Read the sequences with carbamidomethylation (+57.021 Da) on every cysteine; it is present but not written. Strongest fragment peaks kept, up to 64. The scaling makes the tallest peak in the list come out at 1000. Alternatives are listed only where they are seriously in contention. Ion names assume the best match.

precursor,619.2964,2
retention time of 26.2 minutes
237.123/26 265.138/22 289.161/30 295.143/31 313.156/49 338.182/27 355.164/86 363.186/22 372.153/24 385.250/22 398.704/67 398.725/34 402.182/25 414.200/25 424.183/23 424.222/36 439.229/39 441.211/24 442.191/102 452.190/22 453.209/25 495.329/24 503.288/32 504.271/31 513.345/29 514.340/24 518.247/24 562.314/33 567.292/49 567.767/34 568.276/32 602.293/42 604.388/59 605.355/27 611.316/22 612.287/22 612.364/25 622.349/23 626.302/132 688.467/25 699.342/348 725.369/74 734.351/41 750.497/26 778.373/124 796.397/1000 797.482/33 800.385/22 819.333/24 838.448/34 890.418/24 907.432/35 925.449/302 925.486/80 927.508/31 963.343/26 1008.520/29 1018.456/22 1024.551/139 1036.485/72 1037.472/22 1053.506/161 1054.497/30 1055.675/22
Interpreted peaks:
mz,ion
338.182,y2
439.229,y3
602.293,y4
699.342,y5
796.397,y6
398.704,y6²⁺
925.449,y7
1053.506,y8
313.156,b3
442.191,b4
778.373,y6-H2O
907.432,y7-H2O
1036.485,y8-NH3
518.247,y8-H2O²⁺
295.143,b3-H2O
424.183,b4-H2O
414.200,a4
Possible identities:
#1 SPQEPPYTYR (99%)
Chemical formula: C56H80N14O18
Calculated monoisotopic mass: 1236.5775 Da
Precursor mass error: +0.6 ppm
Intensity explained: 59%
Cleavages seen: 7 of 9
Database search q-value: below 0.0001
From protein: Sushi domain-containing protein (A0A8D0ALH5)
Protein positions: 138-147
Precursor neutral mass: 1236.578 Da
Residues the ladder does not order: S1-P2, Y9-R10

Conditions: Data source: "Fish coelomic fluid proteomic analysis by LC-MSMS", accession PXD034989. Enzyme: trypsin. These spectra were measured on timsTOF Pro.